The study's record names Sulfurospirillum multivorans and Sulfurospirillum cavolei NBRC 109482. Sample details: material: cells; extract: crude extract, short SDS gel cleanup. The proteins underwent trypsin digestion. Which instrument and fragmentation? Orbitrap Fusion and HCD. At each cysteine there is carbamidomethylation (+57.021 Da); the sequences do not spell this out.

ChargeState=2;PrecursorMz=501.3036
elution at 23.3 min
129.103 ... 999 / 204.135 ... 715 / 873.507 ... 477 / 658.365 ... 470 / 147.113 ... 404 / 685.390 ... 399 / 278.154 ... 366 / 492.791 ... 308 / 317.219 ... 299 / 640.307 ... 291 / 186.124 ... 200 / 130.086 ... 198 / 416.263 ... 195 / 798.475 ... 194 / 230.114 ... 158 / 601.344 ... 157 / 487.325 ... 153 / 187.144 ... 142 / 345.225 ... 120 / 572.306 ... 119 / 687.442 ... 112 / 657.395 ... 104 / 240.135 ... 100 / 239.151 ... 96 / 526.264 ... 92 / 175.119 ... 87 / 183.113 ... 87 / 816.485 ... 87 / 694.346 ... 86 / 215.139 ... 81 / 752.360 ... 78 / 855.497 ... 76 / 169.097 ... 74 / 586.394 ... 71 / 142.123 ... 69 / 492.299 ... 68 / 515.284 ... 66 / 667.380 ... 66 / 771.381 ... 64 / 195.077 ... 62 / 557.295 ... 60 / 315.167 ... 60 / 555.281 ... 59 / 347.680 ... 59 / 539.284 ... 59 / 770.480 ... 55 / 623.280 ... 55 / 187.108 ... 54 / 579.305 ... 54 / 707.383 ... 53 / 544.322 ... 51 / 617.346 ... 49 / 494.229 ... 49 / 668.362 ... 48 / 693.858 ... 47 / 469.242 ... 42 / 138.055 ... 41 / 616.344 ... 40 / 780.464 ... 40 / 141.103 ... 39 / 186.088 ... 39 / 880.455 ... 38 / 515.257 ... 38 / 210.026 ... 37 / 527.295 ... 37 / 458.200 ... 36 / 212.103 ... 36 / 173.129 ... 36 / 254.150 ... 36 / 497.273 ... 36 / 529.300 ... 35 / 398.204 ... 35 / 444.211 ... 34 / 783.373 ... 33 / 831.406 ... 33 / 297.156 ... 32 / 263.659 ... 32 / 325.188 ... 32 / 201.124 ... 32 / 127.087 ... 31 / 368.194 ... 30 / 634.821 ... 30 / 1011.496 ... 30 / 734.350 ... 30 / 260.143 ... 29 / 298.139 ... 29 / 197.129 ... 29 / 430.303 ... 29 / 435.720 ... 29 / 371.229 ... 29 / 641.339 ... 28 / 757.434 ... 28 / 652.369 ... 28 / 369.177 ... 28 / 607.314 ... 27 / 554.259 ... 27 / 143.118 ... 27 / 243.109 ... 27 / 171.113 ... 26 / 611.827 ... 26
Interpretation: KGETVGIIGK
Estimated confidence: secure
PTMs: none | Chemical formula: C44H80N12O14 | Monoisotopic mass: 1000.5917 Da | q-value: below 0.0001 | Measured neutral mass: 1000.593 Da
Fragment matches: [(129.10, "y1-H2O"), (130.09, "y1-NH3"), (143.12, "int. GI-CO"), (147.11, "y1"), (169.10, "b2-NH3"), (171.11, "int. GI"), (173.13, "int. TV-CO"), (183.11, "int. TV-H2O"), (186.12, "b2"), (187.11, "y2-NH3"), (201.12, "int. TV"), (204.14, "y2"), (297.16, "b3-H2O"), (298.14, "b3-NH3"), (315.17, "b3"), (317.22, "y3"), (371.23, "int. TVGI"), (398.20, "b4-H2O"), (430.30, "y4"), (487.33, "y5"), (492.30, "parent-H2O++"), (492.79, "parent-NH3++"), (497.27, "b5-H2O"), (515.28, "b5"), (555.28, "b6-NH3"), (572.31, "b6"), (586.39, "y6"), (657.40, "a7"), (667.38, "b7-H2O"), (668.36, "b7-NH3"), (685.39, "b7"), (687.44, "y7"), (770.48, "a8"), (780.46, "b8-H2O"), (798.48, "b8"), (816.49, "y8"), (855.50, "b9"), (873.51, "y9")]